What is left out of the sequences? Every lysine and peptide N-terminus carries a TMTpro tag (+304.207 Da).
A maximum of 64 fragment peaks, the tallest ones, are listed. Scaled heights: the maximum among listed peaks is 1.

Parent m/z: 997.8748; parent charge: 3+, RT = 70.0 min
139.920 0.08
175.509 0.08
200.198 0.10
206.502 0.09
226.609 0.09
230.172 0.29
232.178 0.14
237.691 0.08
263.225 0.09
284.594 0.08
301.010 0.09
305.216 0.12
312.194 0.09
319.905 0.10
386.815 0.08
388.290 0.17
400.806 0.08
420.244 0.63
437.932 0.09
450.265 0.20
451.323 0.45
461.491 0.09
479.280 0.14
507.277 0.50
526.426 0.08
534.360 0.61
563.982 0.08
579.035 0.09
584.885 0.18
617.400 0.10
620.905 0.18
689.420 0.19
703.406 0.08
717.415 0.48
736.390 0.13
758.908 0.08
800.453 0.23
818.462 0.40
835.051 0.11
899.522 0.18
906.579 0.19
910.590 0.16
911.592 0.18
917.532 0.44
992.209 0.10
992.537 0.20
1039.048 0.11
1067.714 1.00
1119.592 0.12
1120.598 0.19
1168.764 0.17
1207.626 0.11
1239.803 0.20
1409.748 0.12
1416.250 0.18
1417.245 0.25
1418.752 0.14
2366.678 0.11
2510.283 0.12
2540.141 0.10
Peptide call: DSPITVSDSSESNEATPSKK
Posterior probability: 99%
PTMs: only the fixed ones; Theoretical neutral mass: 2990.5866 Da; Taxon: Mus musculus; Residues the ladder does not order: P3-I4, S7-D8, S9-E14, P17-K19
Ions assigned: 305.216 -> intact tag; 312.194 -> internal PIT; 420.244 -> b1; 451.323 -> y1; 479.280 -> a2; 507.277 -> b2; 534.360 -> y4^2; 584.885 -> y5^2; 617.400 -> internal PSK; 689.420 -> a4; 717.415 -> b4; 800.453 -> b5-H2O; 818.462 -> b5; 899.522 -> b6-H2O; 917.532 -> b6; 992.209 -> prec-NH3^3; 992.537 -> prec-NH3^3 M+1; 1067.714 -> y4; 1119.592 -> b8; 1168.764 -> y5; 1239.803 -> y6

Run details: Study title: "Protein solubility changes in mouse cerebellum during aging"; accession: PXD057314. This one is from Mus musculus. The sample: run type: fraction series; material: cerebellum; fraction: 64. Peptides were generated by digestion with trypsin. Acquisition: HCD on Orbitrap Exploris 480.